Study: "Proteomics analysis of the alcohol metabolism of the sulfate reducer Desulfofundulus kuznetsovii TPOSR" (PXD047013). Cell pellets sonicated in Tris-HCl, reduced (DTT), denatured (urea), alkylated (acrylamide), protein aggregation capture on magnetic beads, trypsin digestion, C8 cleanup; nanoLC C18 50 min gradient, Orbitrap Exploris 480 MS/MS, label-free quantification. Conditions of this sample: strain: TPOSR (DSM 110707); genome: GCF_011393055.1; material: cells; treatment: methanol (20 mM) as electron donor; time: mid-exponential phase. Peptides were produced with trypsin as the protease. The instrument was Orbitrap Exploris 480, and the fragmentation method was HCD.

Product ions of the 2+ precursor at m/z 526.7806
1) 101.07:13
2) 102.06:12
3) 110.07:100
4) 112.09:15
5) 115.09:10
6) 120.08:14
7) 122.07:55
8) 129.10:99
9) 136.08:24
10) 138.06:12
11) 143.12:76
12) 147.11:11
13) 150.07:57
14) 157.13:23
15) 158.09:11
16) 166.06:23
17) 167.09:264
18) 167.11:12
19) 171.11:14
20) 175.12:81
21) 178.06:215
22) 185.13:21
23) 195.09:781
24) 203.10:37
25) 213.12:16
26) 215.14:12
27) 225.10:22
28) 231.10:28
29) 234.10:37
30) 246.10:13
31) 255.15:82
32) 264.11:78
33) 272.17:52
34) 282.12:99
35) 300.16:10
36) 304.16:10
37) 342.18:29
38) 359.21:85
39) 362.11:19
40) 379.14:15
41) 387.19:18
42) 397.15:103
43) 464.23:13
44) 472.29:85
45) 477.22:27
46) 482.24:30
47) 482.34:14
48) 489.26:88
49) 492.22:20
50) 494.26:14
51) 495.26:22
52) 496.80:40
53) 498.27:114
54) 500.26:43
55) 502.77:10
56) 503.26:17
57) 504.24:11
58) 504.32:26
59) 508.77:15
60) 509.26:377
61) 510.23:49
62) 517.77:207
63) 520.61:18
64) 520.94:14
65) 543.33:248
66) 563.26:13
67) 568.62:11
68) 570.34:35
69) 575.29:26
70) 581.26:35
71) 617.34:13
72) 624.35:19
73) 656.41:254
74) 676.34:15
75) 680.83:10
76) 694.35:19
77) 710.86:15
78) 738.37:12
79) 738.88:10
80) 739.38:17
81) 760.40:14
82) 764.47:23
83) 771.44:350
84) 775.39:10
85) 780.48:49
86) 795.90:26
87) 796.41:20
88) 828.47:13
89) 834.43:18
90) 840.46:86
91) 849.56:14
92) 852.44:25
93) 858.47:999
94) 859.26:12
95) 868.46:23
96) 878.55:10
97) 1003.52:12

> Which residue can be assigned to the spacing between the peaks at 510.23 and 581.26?
A difference of 71.03 is observed; it matches alanine (A), residue mass 71.04.

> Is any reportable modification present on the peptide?
No.

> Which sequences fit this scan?
  GHSDIALSPR (confidence 99%)

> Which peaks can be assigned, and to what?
[(175.12, "y1 +R"), (272.17, "y2 +P"), (359.21, "y3 +S"), (472.29, "y4 +L"), (543.33, "y5 +A"), (656.41, "y6 +I"), (771.44, "y7 +D"), (858.47, "y8 +S"), (498.27, "y9²⁺ +H"), (195.09, "b2 +GH"), (282.12, "b3 +S"), (397.15, "b4 +D"), (510.23, "b5 +I"), (581.26, "b6 +A"), (694.35, "b7 +L"), (158.09, "y1-NH3"), (255.15, "y2-NH3"), (342.18, "y3-NH3"), (840.46, "y8-H2O"), (489.26, "y9-H2O²⁺"), (264.11, "b3-H2O"), (379.14, "b4-H2O"), (492.22, "b5-H2O"), (563.26, "b6-H2O"), (676.34, "b7-H2O"), (167.09, "a2"), (482.24, "a5"), (517.77, "parent-H2O²⁺"), (157.13, "IA-CO internal"), (185.13, "IA internal"), (225.10, "HS internal"), (387.19, "SDIA internal"), (110.07, "immonium H"), (112.09, "immonium R-NH3")]